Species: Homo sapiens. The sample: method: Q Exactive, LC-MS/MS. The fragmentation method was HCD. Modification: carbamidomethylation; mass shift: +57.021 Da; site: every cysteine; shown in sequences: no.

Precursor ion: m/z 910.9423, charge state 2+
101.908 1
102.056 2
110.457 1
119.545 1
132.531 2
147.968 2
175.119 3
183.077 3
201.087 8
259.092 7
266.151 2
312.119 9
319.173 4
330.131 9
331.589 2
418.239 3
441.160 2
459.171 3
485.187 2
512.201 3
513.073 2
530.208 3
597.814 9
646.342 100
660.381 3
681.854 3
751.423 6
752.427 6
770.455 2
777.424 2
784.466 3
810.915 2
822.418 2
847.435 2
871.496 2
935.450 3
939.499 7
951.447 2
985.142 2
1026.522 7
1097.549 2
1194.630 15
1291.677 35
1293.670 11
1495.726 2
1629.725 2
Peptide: EAEEAPPASSTPHVVGSR (almost certain, 99%)
Error: -0.0 ppm; Cleavages seen: 11 of 17; Protein match: Mitochondrial potassium channel ATP-binding subunit (ABCB8, Q9NUT2); Position in protein: 114-131; Protein's organism: Homo sapiens; Precursor neutral mass: 1819.870 Da
Fragment matches: 175.119 [y1], 319.173 [y3], 418.239 [y4], 751.423 [y7], 939.499 [y9], 1026.522 [y10], 1194.630 [y12], 597.814 [y12(2+)], 1291.677 [y13], 646.342 [y13(2+)], 681.854 [y14(2+)], 810.915 [y16(2+)], 201.087 [b2], 330.131 [b3], 459.171 [b4], 530.208 [b5], 183.077 [b2-18], 312.119 [b3-18], 441.160 [b4-18], 512.201 [b5-18], 102.056 [a1], 259.092 [internal EE], 266.151 [internal APP]